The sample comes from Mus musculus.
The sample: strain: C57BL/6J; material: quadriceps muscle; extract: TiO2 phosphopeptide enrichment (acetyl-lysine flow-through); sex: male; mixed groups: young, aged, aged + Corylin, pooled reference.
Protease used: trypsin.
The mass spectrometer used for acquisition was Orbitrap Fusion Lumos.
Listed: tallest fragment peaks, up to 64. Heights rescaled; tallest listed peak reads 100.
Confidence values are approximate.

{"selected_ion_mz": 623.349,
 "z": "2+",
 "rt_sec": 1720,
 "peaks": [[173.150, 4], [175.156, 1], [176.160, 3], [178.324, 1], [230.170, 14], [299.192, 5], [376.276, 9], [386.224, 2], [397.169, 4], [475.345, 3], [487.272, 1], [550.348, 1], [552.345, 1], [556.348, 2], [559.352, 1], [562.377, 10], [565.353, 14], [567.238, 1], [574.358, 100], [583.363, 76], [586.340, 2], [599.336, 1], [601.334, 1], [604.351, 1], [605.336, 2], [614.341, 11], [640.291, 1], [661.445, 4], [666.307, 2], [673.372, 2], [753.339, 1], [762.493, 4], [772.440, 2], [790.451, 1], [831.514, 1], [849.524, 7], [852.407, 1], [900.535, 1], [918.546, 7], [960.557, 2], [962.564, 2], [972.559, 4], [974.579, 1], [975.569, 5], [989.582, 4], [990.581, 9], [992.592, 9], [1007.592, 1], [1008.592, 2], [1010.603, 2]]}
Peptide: [TMT6plex]-S[Phospho]STVSVK[TMT6plex]
Conf.: very high
Modified residues: a TMT 6/10/11-plex tag on the N-terminus, phosphorylation on S1 and a TMT 6/10/11-plex tag on K7
Explained intensity: 52%
Bonds covered: 6 of 6
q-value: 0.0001
Residues the ladder does not order: none
Peak identities: 376.276 -> y1, 475.345 -> y2, 562.377 -> y3, 661.445 -> y4, 762.493 -> y5, 849.524 -> y6, 397.169 -> b1, 831.514 -> y6-H2O, 386.224 -> b2-H3PO4, 487.272 -> b3-H3PO4, 567.238 -> b3-H2O, 586.340 -> b4-H3PO4, 666.307 -> b4-H2O, 673.372 -> b5-H3PO4, 753.339 -> b5-H2O, 772.440 -> b6-H3PO4, 852.407 -> b6-H2O, 574.358 -> p-H3PO4++, 614.341 -> p-H2O++, 230.170 -> tag ion